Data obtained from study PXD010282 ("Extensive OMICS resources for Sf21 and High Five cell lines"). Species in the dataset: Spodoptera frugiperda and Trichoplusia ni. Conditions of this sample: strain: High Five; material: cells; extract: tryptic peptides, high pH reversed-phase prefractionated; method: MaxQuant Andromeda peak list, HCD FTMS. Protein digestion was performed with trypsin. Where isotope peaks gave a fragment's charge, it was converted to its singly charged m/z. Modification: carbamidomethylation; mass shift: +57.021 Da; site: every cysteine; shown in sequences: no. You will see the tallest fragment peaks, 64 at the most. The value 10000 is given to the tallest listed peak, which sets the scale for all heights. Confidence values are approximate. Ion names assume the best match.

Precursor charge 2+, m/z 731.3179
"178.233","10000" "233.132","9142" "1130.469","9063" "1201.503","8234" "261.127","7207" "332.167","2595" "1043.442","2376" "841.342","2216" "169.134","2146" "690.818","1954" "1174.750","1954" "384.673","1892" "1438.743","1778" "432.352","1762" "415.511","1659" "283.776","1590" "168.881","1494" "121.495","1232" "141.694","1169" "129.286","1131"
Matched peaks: 233.132 (a2) | 261.127 (b2) | 332.167 (b3) | 841.342 (y7) | 1043.442 (y9) | 1130.469 (y10) | 1201.503 (y11)
Likeliest peptide: M[Oxidation]LASTTSMESMEK, very likely
Calculated mass: 1460.6197 Da
Bond coverage: 4 of 12
Measured neutral mass: 1460.621 Da
Order not shown by the fragments: M1-L2, S7-K13